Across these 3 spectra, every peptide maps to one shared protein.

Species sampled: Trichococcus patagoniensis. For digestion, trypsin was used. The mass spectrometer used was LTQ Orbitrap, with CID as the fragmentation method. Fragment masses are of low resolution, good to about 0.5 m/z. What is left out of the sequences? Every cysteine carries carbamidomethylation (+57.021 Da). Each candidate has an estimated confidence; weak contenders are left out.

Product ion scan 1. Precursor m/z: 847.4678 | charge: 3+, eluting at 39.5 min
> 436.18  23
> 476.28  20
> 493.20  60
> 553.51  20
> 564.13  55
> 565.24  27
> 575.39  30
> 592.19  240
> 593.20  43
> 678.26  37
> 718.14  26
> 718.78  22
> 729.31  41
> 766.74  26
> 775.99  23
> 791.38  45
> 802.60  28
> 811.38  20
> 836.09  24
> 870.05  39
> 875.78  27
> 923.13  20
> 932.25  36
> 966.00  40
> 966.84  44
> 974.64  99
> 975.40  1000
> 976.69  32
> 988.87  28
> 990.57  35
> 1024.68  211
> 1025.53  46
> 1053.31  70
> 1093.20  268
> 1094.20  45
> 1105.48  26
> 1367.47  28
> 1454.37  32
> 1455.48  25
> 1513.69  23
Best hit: AGNIHVPIGKVSFDDAKLLENFR
Confidence: 0.99
Fragment assignments:
975.40  y17^2
1093.20  y19^2
592.19  b6
1024.68  y18^2
1053.31  b20^2
493.20  b5
791.38  y6
593.20  b6 M+1
966.00  y17-H2O^2
870.05  y15^2
678.26  y5
932.25  b18^2
990.57  y8
1367.47  y11
1105.48  y9
775.99  b15^2
436.18  y3
476.28  b5-NH3

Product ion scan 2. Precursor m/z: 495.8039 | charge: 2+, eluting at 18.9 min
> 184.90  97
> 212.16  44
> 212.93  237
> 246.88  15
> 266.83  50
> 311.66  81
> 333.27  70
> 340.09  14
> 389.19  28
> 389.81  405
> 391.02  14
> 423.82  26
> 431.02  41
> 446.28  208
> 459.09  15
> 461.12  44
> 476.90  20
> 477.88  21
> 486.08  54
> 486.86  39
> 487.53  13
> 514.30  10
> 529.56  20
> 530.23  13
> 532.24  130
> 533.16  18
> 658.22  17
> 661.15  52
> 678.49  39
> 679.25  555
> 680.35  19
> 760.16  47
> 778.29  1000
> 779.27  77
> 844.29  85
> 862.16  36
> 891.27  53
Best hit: VLVFAKGEK
Confidence: 0.99
Fragment assignments:
778.29  y7
679.25  y6
389.81  y7^2
212.93  b2
446.28  y8^2
532.24  y5
184.90  a2
844.29  b8
779.27  y7 M+1
333.27  y3
891.27  y8
661.15  y6-H2O
760.16  y7-H2O
461.12  y4
680.35  y6 M+1
533.16  y5 M+1
530.23  b5

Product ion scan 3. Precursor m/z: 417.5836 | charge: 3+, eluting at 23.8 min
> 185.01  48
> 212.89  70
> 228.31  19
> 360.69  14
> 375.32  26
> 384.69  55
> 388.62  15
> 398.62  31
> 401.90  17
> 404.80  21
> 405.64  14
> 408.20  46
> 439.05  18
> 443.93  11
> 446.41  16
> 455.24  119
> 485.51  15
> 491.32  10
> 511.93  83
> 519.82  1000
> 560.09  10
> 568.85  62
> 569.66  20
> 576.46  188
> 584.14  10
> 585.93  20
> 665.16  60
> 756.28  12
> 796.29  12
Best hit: VLGPKGLMPNPK
Confidence: 0.99
Fragment assignments:
519.82  y10^2
576.46  y11^2
455.24  y4
212.89  b2
665.16  b7
384.69  y11^3
185.01  a2
398.62  b8^2
585.93  y5
796.29  b8

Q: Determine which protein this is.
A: Large ribosomal subunit protein uL1 (rplA, A0A2T5IJB3).

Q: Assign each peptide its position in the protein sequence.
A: VLVFAKGEK (75-83), VLGPKGLMPNPK (130-141), AGNIHVPIGKVSFDDAKLLENFR (168-190).

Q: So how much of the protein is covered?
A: Residue count: 44 covered of 229 total (19%).